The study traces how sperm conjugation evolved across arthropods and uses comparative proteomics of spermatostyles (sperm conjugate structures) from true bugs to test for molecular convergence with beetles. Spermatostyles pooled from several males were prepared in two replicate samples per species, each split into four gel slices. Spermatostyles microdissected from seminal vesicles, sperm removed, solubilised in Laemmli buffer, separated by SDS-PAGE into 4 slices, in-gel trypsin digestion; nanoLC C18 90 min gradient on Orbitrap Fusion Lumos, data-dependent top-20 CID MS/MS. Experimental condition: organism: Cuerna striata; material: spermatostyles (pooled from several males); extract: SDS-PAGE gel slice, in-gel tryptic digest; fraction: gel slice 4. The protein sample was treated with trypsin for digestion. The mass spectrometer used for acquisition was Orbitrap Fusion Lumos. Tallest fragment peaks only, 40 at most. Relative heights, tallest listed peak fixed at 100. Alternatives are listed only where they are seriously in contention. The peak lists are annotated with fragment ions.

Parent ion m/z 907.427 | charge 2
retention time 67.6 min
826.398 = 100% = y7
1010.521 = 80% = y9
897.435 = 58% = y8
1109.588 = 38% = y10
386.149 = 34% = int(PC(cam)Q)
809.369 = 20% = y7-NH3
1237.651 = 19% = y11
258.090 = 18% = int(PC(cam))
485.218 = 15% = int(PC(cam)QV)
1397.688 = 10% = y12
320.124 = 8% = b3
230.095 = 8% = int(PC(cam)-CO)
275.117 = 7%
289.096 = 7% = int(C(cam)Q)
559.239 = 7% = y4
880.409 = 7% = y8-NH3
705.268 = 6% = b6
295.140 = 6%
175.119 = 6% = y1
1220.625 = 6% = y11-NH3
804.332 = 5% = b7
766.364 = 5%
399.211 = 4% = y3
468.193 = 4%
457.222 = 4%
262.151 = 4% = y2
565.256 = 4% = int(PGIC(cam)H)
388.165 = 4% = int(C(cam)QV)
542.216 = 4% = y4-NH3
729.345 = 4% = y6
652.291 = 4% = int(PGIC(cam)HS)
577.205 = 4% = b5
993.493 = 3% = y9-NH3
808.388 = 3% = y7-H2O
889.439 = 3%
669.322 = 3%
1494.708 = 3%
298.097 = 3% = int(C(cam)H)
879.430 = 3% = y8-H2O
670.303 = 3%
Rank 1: FGDPC(cam)QVLAPGIC(cam)HSR
Match confidence: 0.99
Mods: carbamidomethylation on C5 and carbamidomethylation on C13
Elemental formula: C77H120N24O23S2
Monoisotopic mass: 1812.8400 Da
Bond coverage: 12 of 15
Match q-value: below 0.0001